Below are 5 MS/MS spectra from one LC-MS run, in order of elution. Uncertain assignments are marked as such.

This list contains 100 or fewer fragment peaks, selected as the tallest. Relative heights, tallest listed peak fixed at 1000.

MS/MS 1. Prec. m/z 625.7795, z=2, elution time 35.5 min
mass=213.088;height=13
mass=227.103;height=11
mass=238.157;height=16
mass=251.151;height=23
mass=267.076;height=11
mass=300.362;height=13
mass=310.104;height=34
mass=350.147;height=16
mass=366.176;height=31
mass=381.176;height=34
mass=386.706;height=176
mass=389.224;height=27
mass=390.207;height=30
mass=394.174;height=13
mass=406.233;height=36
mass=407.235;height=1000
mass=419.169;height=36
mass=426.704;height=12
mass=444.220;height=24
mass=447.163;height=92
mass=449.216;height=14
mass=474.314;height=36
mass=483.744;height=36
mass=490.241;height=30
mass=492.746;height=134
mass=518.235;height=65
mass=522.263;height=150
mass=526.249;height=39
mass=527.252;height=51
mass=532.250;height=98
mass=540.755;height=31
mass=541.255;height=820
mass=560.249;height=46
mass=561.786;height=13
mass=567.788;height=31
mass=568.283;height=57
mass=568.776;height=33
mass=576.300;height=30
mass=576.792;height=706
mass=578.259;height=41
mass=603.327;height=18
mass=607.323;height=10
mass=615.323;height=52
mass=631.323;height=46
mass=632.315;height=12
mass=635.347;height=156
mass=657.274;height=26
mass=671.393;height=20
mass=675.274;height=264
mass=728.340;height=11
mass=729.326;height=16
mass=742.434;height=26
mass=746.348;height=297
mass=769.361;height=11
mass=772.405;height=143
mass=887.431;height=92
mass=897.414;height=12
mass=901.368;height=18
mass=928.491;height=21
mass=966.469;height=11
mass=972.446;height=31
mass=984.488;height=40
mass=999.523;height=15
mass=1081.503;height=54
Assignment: VS(+79.97)PDHLDPER(+6.02) (confidence 0.99)
Intensity explained: 62%
From protein: Zinc finger FYVE domain-containing protein 26 (ZFYVE26, Q68DK2)
What each peak is: 407.24 = y3 | 576.79 = precursor-H3PO4²⁺ | 746.35 = b7-H3PO4 | 386.71 = y6²⁺ | 635.35 = y5 | 522.26 = y4 | 772.41 = y6 | 492.75 = y8²⁺ | 887.43 = y7 | 518.24 = b5-H3PO4 | 527.25 = y9-H3PO4²⁺ | 631.32 = b6-H3PO4 | 578.26 = internal PDHLD | 984.49 = y8 | 483.74 = y8-H2O²⁺ | 381.18 = b4-H3PO4 | 972.45 = b9-H3PO4 | 366.18 = internal DHL | 390.21 = y3-NH3 | 389.22 = y3-H2O | 444.22 = y7²⁺ | 251.15 = internal HL | 350.15 = internal PDH | 213.09 = internal PD | 227.10 = internal PE | 966.47 = y8-H2O | 267.08 = b2

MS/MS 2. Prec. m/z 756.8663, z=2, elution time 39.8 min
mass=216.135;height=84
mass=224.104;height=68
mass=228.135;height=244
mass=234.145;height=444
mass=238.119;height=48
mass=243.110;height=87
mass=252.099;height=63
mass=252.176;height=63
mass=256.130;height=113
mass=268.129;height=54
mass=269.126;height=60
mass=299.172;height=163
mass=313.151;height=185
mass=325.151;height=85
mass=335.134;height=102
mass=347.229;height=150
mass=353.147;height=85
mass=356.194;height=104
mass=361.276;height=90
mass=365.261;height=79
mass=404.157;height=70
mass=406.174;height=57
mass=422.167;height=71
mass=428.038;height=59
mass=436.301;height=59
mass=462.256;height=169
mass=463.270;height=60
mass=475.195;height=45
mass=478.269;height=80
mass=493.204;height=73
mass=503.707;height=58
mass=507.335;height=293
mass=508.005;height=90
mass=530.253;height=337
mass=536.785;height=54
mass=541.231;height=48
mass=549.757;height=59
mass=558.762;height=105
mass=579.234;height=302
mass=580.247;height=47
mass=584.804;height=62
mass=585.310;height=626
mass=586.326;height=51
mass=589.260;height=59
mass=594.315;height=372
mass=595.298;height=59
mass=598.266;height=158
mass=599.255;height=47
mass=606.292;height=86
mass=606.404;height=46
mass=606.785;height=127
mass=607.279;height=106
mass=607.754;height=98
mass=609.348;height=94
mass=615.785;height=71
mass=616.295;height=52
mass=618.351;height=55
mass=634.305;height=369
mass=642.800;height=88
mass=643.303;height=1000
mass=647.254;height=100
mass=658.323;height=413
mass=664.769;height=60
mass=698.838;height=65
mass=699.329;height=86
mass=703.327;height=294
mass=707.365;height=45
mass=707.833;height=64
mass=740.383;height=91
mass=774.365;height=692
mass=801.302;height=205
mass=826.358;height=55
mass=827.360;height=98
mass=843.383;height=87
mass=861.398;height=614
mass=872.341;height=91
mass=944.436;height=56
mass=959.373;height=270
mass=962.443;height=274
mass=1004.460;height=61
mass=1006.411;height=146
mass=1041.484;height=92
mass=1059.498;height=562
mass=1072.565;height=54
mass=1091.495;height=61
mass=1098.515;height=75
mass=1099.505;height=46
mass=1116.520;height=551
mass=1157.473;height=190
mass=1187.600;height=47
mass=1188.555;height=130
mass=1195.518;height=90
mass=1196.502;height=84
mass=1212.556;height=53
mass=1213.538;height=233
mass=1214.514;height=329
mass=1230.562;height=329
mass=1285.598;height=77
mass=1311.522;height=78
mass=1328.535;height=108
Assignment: INPPSSGGTSSS(+79.97)PIK(+4.03) (confidence 0.30) or INPPSSGGTS(+79.97)SSPIK(+4.03) (confidence 0.10) or INPPSSGGTSS(+79.97)SPIK(+4.03) (confidence 0.10) or INPPSSGGT(+79.97)SSSPIK(+4.03) (confidence 0.05)
Same sequence; the site is what is uncertain.
What each peak is, taking the likeliest candidate: 643.30 = y13²⁺ | 594.32 = y13-H3PO4²⁺ | 634.31 = y13-H2O²⁺ | 228.14 = b2 | 1188.56 = y12 | 361.28 = y3 | 843.38 = y8-NH3 | 1285.60 = y13 | 1004.46 = y10 | 1091.50 = y11

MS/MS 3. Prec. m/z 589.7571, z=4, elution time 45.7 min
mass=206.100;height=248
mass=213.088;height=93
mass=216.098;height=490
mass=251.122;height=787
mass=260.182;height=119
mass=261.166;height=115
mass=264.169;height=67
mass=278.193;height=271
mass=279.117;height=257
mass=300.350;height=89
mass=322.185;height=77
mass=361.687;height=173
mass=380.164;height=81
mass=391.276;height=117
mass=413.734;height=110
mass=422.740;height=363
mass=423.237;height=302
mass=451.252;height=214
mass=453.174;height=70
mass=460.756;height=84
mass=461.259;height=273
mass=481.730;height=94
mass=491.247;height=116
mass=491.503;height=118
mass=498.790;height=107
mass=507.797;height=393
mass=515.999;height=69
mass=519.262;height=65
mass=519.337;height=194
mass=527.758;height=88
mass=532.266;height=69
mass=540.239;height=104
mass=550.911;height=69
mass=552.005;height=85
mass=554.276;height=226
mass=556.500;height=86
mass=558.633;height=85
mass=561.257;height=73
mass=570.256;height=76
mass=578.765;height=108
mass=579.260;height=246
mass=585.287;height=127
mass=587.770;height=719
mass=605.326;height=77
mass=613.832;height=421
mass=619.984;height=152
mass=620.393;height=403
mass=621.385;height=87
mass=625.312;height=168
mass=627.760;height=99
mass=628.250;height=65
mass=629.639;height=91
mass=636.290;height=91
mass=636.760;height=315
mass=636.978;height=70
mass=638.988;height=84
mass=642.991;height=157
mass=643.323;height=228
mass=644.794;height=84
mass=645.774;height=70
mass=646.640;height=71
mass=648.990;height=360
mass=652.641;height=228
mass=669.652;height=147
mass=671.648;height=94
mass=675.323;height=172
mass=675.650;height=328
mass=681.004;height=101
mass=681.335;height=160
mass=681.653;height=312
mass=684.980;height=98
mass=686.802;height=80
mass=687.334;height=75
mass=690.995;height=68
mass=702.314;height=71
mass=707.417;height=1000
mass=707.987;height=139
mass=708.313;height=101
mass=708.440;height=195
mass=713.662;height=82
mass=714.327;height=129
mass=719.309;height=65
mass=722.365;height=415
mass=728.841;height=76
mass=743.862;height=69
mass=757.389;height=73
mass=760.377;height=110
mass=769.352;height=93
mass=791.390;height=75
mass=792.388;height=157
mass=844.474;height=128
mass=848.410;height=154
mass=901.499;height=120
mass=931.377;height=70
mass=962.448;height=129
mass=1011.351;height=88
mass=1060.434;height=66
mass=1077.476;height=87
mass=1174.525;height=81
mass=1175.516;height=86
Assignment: TNSS(+79.97)DSER(+6.02)S(+79.97)PDLGHSTQIPR(+6.02) (confidence 0.30) or TNS(+79.97)SDSER(+6.02)S(+79.97)PDLGHSTQIPR(+6.02) (confidence 0.25) or TNSSDS(+79.97)ER(+6.02)S(+79.97)PDLGHSTQIPR(+6.02) (confidence 0.20) or TNSS(+79.97)DS(+79.97)ER(+6.02)SPDLGHSTQIPR(+6.02) (confidence 0.10)
Same sequence; the site is what is uncertain.
What each peak is, taking the likeliest candidate: 707.42 = y6 | 216.10 = b2 | 613.83 = y11²⁺ | 620.39 = y5 | 507.80 = y9²⁺ | 422.74 = y7²⁺ | 278.19 = y2 | 451.25 = y8²⁺ | 519.34 = y4 | 844.47 = y7 | 901.50 = y8 | 260.18 = y2-H2O | 391.28 = y3 | 261.17 = y2-NH3 | 413.73 = y7-H2O²⁺ | 498.79 = y9-H2O²⁺ | 629.64 = y16³⁺ | 605.33 = y11-NH3²⁺ | 519.26 = y13³⁺

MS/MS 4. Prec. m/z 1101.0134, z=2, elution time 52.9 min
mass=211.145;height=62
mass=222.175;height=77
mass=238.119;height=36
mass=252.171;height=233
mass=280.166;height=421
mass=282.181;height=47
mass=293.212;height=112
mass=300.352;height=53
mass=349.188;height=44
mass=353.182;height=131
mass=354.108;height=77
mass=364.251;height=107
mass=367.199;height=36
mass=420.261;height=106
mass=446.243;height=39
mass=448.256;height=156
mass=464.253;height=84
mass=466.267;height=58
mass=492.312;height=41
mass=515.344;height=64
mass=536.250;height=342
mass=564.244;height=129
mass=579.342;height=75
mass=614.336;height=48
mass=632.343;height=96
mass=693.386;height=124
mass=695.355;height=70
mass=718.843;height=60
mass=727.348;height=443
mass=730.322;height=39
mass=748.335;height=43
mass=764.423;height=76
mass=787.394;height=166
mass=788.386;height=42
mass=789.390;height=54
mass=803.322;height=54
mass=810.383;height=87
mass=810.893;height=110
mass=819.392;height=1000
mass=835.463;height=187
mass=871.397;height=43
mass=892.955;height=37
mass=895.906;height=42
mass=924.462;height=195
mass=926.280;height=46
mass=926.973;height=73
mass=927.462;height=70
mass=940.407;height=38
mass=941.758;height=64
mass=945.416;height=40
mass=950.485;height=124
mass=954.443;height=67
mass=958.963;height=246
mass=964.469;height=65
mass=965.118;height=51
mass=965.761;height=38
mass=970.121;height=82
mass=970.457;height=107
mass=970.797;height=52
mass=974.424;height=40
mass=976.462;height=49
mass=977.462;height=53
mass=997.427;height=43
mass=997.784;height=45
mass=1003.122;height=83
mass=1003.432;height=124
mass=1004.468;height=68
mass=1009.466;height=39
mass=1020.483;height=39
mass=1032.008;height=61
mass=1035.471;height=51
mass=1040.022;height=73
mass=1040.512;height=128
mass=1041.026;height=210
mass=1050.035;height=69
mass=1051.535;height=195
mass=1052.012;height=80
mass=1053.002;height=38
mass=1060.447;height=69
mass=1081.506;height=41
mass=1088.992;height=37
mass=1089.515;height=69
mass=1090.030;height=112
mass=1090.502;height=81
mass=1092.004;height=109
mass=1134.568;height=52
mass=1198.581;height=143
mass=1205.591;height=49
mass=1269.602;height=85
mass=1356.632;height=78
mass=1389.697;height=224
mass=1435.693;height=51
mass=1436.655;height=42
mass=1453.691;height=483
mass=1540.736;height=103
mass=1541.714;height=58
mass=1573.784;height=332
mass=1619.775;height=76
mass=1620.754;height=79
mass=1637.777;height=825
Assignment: VSS(+79.97)PLPSPSAM(+15.99)TDAANSQAAAK(+4.03) (confidence 0.90) or VS(+79.97)SPLPSPSAM(+15.99)TDAANSQAAAK(+4.03) (confidence 0.05)
Same sequence; the site is what is uncertain.
Intensity explained: 62%
From protein: Transcriptional repressor p66-beta (GATAD2B, Q8WXI9)
What each peak is, taking the likeliest candidate: 819.39 = y17²⁺ | 1637.78 = y17 | 1453.69 = y15 | 727.35 = y15²⁺ | 536.25 = a5 | 1573.78 = y17-CH4SO | 958.96 = y20-H3PO4²⁺ | 1389.70 = y15-CH4SO | 1051.54 = y11 | 924.46 = y19²⁺ | 835.46 = y9 | 787.39 = y17-CH4SO²⁺ | 1198.58 = y12 | 353.18 = b4-H3PO4 | 564.24 = b5 | 950.49 = y10 | 693.39 = y7 | 293.21 = y3 | 1092.00 = precursor-H2O²⁺ | 364.25 = y4 | 1540.74 = y16 | 810.38 = y17-H2O²⁺ | 1269.60 = y13 | 1052.01 = precursor-H3PO4²⁺ | 1620.75 = y17-NH3 | 1356.63 = y14 | 222.18 = y2 | 354.11 = b3 | 1619.78 = y17-H2O | 764.42 = y8 | 579.34 = y6 | 695.36 = y15-CH4SO²⁺ | 211.15 = internal PL | 718.84 = y15-NH3²⁺ | 466.27 = b5-H3PO4 | 1134.57 = y12-CH4SO | 1435.69 = y15-H2O | 748.34 = b7 | 1436.66 = y15-NH3 | 492.31 = y5 | 730.32 = b7-H2O

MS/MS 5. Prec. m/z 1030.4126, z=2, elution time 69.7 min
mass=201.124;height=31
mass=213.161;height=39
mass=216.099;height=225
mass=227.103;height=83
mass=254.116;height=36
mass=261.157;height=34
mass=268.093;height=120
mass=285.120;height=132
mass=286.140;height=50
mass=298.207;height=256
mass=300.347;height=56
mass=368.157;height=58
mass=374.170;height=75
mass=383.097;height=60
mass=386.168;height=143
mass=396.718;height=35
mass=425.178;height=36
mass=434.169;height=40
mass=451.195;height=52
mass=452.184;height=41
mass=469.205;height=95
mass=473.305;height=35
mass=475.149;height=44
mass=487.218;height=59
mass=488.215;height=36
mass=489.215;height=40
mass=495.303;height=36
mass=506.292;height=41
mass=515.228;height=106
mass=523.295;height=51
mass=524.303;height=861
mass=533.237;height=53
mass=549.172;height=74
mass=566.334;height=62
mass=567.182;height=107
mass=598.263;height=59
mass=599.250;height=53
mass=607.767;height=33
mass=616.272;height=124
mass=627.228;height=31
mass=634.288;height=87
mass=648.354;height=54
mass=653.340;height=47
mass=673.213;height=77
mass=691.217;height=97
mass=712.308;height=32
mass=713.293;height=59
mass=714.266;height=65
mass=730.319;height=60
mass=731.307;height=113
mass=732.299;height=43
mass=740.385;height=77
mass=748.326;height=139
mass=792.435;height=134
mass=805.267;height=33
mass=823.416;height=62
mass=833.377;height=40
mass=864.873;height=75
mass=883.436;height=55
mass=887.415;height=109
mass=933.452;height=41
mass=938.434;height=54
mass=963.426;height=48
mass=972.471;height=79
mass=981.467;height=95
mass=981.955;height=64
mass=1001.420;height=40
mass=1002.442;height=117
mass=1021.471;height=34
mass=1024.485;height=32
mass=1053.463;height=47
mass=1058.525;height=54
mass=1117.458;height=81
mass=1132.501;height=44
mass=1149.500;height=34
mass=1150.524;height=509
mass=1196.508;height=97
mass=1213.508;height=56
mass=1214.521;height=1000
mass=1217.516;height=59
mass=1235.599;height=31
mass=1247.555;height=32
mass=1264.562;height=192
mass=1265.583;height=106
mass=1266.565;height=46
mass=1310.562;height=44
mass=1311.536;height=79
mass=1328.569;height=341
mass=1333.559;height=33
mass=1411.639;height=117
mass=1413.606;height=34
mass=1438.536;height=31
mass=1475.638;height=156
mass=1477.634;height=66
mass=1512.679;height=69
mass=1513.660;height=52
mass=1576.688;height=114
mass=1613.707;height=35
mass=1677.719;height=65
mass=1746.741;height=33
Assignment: SQS(+79.97)TTFNPDDM(+15.99)SEPEFK(+4.03) (confidence 0.95)
Intensity explained: 62%
From protein: Liprin-beta-1 (PPFIBP1, Q86W92)
What each peak is: 1214.52 = y10 | 524.30 = y4 | 1150.52 = y10-CH4SO | 1328.57 = y11 | 298.21 = y2 | 216.10 = b2 | 1264.56 = y11-CH4SO | 1475.64 = y12 | 386.17 = b4-H3PO4 | 748.33 = b7-H3PO4 | 285.12 = b3-H3PO4 | 1002.44 = y8 | 1411.64 = y12-CH4SO | 1576.69 = y13 | 887.42 = y7 | 567.18 = b5-H2O | 1196.51 = y10-H2O | 634.29 = b6-H3PO4 | 227.10 = internal EP | 1117.46 = y9 | 1311.54 = y11-NH3 | 740.39 = y6 | 374.17 = internal PEF | 1512.68 = y13-CH4SO | 1677.72 = y14 | 823.42 = y7-CH4SO | 383.10 = b3 | 487.22 = b5-H3PO4 | 599.25 = y10-NH3²⁺ | 653.34 = y5 | 475.15 = internal PDDM(+15.99) | 1310.56 = y11-H2O | 506.29 = y4-H2O | 607.77 = y10²⁺ | 1746.74 = y15-H3PO4 | 1438.54 = b13-H3PO4

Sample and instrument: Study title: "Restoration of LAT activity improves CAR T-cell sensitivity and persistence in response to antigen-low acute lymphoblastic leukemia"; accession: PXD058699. Biological source: Homo sapiens. Experimental condition: strain: Jurkat (CD22BBz CAR clone) co-incubated with NALM6; material: cells; time: 15 min co-incubation; extract: phosphopeptides (TiO2 and Fe-NTA enrichment); fraction: high pH fraction 6. Digestion: trypsin. Instrument: Q Exactive HF-X; fragmentation: HCD.